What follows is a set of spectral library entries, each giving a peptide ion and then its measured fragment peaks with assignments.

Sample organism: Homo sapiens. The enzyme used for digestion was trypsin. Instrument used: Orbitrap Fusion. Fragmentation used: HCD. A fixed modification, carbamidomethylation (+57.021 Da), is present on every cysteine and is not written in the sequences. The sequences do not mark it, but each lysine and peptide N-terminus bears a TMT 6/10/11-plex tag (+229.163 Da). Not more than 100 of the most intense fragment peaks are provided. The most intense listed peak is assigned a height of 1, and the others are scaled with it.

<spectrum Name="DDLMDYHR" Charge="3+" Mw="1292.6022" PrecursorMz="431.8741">
<mzs>120.080 136.075 140.081 153.065 155.093 156.077 156.592 157.109 157.125 158.092 159.091 166.060 169.133 173.149 175.118 176.159 183.122 188.159 193.141 226.271 229.167 230.169 238.126 247.074 247.199 248.180 251.103 252.144 273.134 273.210 277.141 278.122 284.101 289.205 294.169 295.150 301.129 301.206 312.177 313.243 322.532 330.271 331.210 341.671 343.254 345.196 350.759 361.212 361.877 362.223 365.237 374.230 376.275 386.260 388.238 398.145 400.276 403.255 404.234 405.291 416.155 416.268 417.893 419.288 443.279 444.264 458.214 459.219 460.223 461.294 464.272 472.297 473.322 475.238 483.293 487.304 490.320 493.297 500.300 504.332 505.320 518.818 539.340 545.310 558.298 559.291 561.291 562.300 573.309 576.295 576.804 590.266 601.374 640.843 660.336 688.332 704.339 721.302 759.377 819.369</mzs>
<intensities>0.023 0.220 0.012 0.014 0.012 0.022 0.044 0.015 0.042 0.058 0.014 0.015 0.011 0.019 0.308 0.022 0.029 0.028 0.028 0.043 0.015 0.489 0.038 0.013 0.017 0.120 0.022 0.037 0.013 0.040 0.027 0.018 0.013 0.015 0.017 0.080 0.057 0.022 0.147 0.021 0.013 0.024 0.016 0.021 0.020 0.217 0.018 0.025 0.018 0.013 0.211 0.015 0.177 0.045 0.084 0.012 0.012 0.015 0.023 0.020 0.025 0.034 0.025 0.023 0.018 0.069 0.022 0.042 1.000 0.012 0.016 0.036 0.027 0.211 0.029 0.030 0.011 0.022 0.017 0.019 0.014 0.016 0.012 0.091 0.012 0.208 0.013 0.047 0.238 0.039 0.021 0.235 0.015 0.011 0.033 0.095 0.023 0.061 0.021 0.050</intensities>
<ann>"" "imm. Y" "" "" "" "" "y2(2+)" "y1-H2O" "" "y1-NH3" "" "" "" "" "y1" "" "" "" "" "" "" "intact tag" "y3(2+)" "internal MD" "" "" "" "" "internal YH-CO" "" "" "" "" "" "" "y2-NH3" "internal YH" "" "y2" "" "" "" "" "" "" "b1" "" "" "" "" "" "" "" "" "" "" "" "" "" "" "internal DYH" "" "" "" "" "" "y3-NH3" "" "b2" "" "" "" "" "y3" "" "" "" "" "" "" "" "" "" "a3" "" "" "" "" "b3" "" "" "y4" "" "" "" "" "b4" "y5" "" "b5"</ann>
</spectrum>
Probability correct: 0.99